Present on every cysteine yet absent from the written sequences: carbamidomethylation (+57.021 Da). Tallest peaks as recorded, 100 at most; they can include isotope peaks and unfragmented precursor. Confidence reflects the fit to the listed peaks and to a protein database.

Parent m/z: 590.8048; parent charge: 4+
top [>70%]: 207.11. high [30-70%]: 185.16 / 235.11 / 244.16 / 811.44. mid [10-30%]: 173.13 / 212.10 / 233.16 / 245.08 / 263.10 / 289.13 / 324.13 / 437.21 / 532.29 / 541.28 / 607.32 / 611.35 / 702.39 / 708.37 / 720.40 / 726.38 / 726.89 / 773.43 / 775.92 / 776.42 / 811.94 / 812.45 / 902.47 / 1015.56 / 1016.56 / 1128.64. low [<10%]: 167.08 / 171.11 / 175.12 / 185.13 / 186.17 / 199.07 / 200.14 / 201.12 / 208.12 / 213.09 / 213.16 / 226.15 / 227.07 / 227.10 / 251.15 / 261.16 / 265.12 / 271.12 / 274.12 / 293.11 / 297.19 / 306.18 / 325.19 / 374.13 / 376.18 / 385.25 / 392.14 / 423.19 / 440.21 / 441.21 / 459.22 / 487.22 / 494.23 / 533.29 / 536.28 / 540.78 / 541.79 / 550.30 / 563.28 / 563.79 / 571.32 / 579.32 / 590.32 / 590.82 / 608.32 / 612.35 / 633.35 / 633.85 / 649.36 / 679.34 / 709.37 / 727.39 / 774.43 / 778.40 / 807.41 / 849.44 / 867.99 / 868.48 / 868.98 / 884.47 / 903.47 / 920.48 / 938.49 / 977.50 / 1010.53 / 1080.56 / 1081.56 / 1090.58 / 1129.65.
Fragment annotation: 244.16 y2, 532.29 y4, 702.39 y6, 773.43 y7, 902.47 y8, 1015.56 y9, 1128.64 y10, 633.35 y11^2+, 726.38 y13^2+, 775.92 y14^2+, 811.44 y15^2+, 867.99 y16^2+, 709.37 y19^3+, 235.11 b2, 226.15 y2-H2O, 884.47 y8-H2O, 207.11 a2, 171.11 internal AV, 185.13 internal IA, 227.07 internal ED-H2O, 233.16 internal FI-CO, 245.08 internal ED, 251.15 internal HL, 261.16 internal FI, 263.10 internal DF, 265.12 internal YE-CO, 274.12 internal IC, 289.13 internal CK, 293.11 internal YE, 324.13 internal GEH, 374.13 internal EDF-H2O, 376.18 internal DFI, 392.14 internal EDF, 437.21 internal GEHL, 208.12 a2 iso1, 533.29 y4 iso1, 633.85 y11^2+ iso1, 726.89 y13^2+ iso1, 727.39 y13^2+ iso2, 774.43 y7 iso1, 776.42 y14^2+ iso1, 811.94 y15^2+ iso1, 1016.56 y9 iso1, 1129.65 y10 iso1
First choice: AYEDFIAVGEHLIEAGICKPK
Confidence in the match: confident
PTMs: only the fixed ones
Formula: C107H166N26O32S
Intensity explained: 62%
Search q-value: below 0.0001
From protein: Prolyl endopeptidase (PTTT1_LOCUS8870, A0A8J9S1I5)
Residues: 618-638
Observed mass: 2359.190 Da
Order taken from the database: A1-Y2, E3-F5, G9-E10, G16-I17, C18-K19, P20-K21
Likely co-fragmented peptide: VIPNLDVFRPADAEETVAAMVHSVTHK (5+, m/z 590.11): 213.16 b2, 571.32 y5, 708.37 y6, 938.49 y8, 1080.56 y10

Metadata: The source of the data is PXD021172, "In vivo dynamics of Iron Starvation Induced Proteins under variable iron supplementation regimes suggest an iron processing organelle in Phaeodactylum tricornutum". Sample origin: Phaeodactylum tricornutum. Cells grown in Mf medium, then 3 days iron-deficient ± 1 µM Ga(III)-DFCH; sonication with digitonin, acetone precipitation, trypsin digestion, ZipTip desalting; nanoLC C18 50 cm, 2 h gradient, Q Exactive Plus, HCD Top20 DDA. Conditions of this sample: material: cells. Proteolysis: trypsin. For these measurements the instrument was Q Exactive Plus.